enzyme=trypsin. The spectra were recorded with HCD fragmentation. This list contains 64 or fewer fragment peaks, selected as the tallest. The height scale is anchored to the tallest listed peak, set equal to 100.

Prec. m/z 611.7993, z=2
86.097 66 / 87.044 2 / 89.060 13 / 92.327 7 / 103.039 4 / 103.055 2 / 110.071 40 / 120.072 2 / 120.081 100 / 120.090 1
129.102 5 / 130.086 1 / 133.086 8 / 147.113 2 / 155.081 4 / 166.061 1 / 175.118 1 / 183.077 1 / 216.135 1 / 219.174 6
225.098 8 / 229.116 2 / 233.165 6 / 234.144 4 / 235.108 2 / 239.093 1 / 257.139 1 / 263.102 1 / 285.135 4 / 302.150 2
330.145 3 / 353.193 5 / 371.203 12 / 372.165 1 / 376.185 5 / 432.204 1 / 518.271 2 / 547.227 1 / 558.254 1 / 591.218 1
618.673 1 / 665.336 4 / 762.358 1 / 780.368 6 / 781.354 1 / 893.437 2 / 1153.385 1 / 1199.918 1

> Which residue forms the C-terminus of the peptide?
K (lysine).

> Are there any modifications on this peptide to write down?
Yes - cyclisation to pyroglutamate on the N-terminus.

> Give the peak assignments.
86.097 [imm(L/I)], 110.071 [imm(H)], 120.081 [imm(F)], 129.102 [y1-H2O], 130.086 [y1-NH3], 147.113 [y1], 155.081 [a2], 183.077 [b2], 216.135 [y2-H2O], 225.098 [int. HS], 229.116 [int. LD], 234.144 [y2], 235.108 [int. DF-CO], 257.139 [int. FH-CO], 263.102 [int. DF], 285.135 [int. FH], 302.150 [a3], 330.145 [b3], 353.193 [y3-H2O], 371.203 [y3], 372.165 [int. FHS], 376.185 [int. FLD], 432.204 [int. FFH], 518.271 [y4], 547.227 [int. DFFH], 558.254 [b5], 665.336 [y5], 762.358 [y6-H2O], 780.368 [y6]

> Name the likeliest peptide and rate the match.
* (-17.03)-QAFLDFFHSK (99%)

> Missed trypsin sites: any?
Zero missed sites.

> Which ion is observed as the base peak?
For m/z 120.081, the assignment is imm(F): the immonium ion of phenylalanine.

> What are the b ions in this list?
b2, b3 and b5.